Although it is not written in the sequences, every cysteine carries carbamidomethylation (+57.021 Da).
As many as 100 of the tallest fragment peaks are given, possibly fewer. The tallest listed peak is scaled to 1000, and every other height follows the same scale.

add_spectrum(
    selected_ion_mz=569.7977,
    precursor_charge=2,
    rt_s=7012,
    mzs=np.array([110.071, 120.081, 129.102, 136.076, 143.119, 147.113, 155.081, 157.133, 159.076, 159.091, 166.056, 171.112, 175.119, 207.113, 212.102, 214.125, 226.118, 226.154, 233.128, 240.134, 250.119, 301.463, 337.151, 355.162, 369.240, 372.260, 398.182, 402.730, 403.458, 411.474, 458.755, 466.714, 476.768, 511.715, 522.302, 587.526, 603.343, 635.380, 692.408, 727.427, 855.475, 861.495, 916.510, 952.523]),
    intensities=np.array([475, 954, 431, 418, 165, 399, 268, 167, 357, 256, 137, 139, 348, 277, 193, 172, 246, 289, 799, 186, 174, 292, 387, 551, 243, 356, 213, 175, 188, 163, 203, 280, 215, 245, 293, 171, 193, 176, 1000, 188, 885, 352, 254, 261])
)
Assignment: DAPYGLSFIR [0.99]
Modified residues: none
Chemical formula: C53H79N13O15
Mass error: -0.9 ppm
Intensity explained: 35%
Bonds covered: 6 of 9
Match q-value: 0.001
Order not shown by the fragments: D1-A2, S7-I9
Ion assignments:
| m/z | ion |
|---|---|
| 120.081 | imm(F) |
| 136.076 | imm(Y) |
| 159.076 | a2 |
| 175.119 | y1 |
| 476.768 | y8 2+ |
| 522.302 | y4 |
| 635.380 | y5 |
| 692.408 | y6 |
| 855.475 | y7 |
| 952.523 | y8 |

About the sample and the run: Source species: Sus scrofa domesticus. The protease here was trypsin. The peptide ions were fragmented by HCD; the mass spectrometer was Q Exactive HF.